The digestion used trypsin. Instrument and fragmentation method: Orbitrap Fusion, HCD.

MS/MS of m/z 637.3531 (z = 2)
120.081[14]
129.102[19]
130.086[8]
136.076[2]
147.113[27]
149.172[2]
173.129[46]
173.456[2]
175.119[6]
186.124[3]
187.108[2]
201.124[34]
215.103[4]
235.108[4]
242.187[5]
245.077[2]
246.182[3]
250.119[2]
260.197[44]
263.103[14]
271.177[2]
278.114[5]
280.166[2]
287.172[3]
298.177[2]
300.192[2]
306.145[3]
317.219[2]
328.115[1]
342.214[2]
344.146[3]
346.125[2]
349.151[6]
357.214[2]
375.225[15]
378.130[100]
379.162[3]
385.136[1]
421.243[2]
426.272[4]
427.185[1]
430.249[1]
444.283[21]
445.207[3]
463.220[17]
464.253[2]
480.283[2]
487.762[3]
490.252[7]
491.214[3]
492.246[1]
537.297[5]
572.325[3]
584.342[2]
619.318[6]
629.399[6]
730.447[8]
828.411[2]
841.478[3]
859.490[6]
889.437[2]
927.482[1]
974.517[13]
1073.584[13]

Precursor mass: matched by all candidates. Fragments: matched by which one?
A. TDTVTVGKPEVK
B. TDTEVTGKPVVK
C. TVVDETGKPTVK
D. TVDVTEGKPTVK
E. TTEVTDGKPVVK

Answer: C
Matched b and y ion counts: 3 for A, 2 for B, 14 for C, 10 for D and 2 for E.

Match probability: 99%
Marked peaks: 147.113 y1 +K, 246.182 y2 +V, 444.283 y4 +PT, 629.399 y6 +GK, 730.447 y7 +T, 859.490 y8 +E, 430.249 y8^2, 974.517 y9 +D, 487.762 y9^2, 1073.584 y10 +V, 537.297 y10^2, 201.124 b2 +TV, 300.192 b3 +V, 927.482 b9, 129.102 y1-H2O, 130.086 y1-NH3, 426.272 y4-H2O, 357.214 y7-NH3^2, 841.478 y8-H2O, 421.243 y8-H2O^2, 173.129 a2, 280.166 int. PTV-H2O, 287.172 int. TGK, 298.177 int. PTV, 328.115 int. DET-H2O, 344.146 int. VDE, 346.125 int. DET